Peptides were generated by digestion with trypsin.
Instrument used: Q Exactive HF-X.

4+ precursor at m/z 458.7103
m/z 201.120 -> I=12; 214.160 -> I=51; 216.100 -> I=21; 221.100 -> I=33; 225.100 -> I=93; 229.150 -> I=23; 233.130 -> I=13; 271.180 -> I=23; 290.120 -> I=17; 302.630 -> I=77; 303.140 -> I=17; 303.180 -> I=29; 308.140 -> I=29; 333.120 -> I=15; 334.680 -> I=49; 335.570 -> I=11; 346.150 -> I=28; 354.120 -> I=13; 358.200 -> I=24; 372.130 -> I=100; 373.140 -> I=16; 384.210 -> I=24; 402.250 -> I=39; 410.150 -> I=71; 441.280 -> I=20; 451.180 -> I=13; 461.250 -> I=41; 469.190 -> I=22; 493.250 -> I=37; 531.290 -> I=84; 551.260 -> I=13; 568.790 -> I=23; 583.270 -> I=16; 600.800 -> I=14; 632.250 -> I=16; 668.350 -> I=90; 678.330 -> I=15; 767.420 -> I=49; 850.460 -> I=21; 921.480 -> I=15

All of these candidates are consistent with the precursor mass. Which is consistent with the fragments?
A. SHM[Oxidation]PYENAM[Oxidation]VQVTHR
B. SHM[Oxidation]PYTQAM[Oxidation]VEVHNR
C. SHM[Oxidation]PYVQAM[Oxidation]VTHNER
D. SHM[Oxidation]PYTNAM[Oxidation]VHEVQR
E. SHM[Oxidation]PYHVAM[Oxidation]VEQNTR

D, namely SHM[Oxidation]PYTNAM[Oxidation]VHEVQR. Totals of matched b and y ions: 5 for A, 5 for B, 6 for C, 13 for D and 5 for E.

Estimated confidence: 99%
Fragment annotation:
216.10 int(TN)
225.10 b2
303.18 y2
334.68 y5(2+)
354.12 b3-H2O
372.13 b3
384.21 y6(2+)
402.25 y3
451.18 b4-H2O
461.25 y8-CH4SO(2+)
469.19 b4
493.25 y8(2+)
531.29 y4
600.80 y10(2+)
632.25 b5
668.35 y5
767.42 y6
850.46 y7-CH4SO